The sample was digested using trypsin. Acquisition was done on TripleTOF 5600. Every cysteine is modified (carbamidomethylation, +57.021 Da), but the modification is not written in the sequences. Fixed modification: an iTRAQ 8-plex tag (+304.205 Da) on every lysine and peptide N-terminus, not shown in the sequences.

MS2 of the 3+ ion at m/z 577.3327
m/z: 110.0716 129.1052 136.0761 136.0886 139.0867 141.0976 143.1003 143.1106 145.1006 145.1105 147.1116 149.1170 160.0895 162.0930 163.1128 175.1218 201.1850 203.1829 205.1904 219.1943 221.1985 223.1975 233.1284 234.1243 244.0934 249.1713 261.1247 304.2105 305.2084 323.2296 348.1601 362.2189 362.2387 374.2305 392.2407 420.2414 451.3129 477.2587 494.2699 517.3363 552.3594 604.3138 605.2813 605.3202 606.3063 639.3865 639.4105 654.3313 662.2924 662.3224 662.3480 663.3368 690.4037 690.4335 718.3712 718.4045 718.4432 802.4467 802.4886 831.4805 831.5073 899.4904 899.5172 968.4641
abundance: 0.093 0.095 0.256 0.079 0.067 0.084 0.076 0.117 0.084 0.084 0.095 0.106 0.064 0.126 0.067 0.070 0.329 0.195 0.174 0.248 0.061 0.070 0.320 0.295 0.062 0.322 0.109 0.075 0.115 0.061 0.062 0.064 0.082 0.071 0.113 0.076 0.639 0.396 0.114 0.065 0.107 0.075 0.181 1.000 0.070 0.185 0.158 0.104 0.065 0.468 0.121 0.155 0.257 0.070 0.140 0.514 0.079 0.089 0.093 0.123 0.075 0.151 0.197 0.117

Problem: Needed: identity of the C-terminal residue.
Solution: K (lysine).

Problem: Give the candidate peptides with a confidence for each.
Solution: GDQLLPYSTK (confidence 0.99)

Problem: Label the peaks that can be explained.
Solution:
451.3129: y1
552.3594: y2
639.3865: y3
802.4467: y4
899.5172: y5
362.2387: b1
477.2587: b2
605.3202: b3
718.4045: b4
831.4805: b5
690.4037: a4
136.0761: imm(Y)
305.2084: intact tag

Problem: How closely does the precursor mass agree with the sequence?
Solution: Using the theoretical m/z of 577.3363, one obtains an error of -6.3 ppm.

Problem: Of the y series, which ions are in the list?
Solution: y1, y2, y3, y4 and y5.

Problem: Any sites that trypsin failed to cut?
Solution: The peptide contains none.